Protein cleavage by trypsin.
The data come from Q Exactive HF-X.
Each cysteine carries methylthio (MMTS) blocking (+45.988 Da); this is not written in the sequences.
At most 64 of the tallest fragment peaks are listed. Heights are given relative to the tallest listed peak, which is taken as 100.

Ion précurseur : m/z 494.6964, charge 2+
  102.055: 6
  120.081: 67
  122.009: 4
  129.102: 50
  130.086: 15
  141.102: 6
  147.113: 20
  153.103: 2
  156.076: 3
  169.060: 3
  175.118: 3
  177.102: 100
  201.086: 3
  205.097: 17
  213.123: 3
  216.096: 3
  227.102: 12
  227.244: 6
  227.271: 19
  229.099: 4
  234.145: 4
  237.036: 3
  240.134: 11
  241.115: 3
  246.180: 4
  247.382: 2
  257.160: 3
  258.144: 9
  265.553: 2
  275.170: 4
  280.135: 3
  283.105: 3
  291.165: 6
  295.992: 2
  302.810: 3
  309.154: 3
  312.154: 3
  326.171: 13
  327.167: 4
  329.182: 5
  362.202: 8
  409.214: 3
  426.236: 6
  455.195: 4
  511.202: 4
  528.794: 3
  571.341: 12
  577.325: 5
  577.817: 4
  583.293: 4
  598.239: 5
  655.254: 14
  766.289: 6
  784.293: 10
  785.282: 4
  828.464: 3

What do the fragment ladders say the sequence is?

A neutral mass of 987.378 Da follows from the precursor at m/z 494.6964 with charge 2+.

y ladder (C-terminus first), start = water + proton (19.018):
y1 147.113: +128.095 = K
y2 275.170: +128.057 = Q
y3 362.202: +87.032 = S
y4 511.202: +149.000 = C(+45.99)
y5 598.239: +87.037 = S
y6 655.254: +57.015 = G
y7 784.293: +129.039 = E
Subtracting the last y ion from MH+: 204.09 = tentatively F + G, order unknown

What the steps support is <204.09>EGSCSQK; they leave the rest open.

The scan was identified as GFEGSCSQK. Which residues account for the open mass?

204.09: GF, 204.090 by calculation
Total: 987.379 Da calculated, 987.378 Da from the precursor.

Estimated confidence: very strong
Peak assignments: Imm-E at 102.055, Imm-F at 120.081, y1-H2O+ at 129.102, y1-NH3+ at 130.086, y1+ at 147.113, a2+ at 177.102, b2+ at 205.097, internal SQ at 216.096, internal SC at 237.036, y2-H2O+ at 257.160, y2-NH3+ at 258.144, y2+ at 275.170, y3+ at 362.202, y4+ at 511.202, y5+ at 598.239, y6+ at 655.254, y7-H2O+ at 766.289, y7+ at 784.293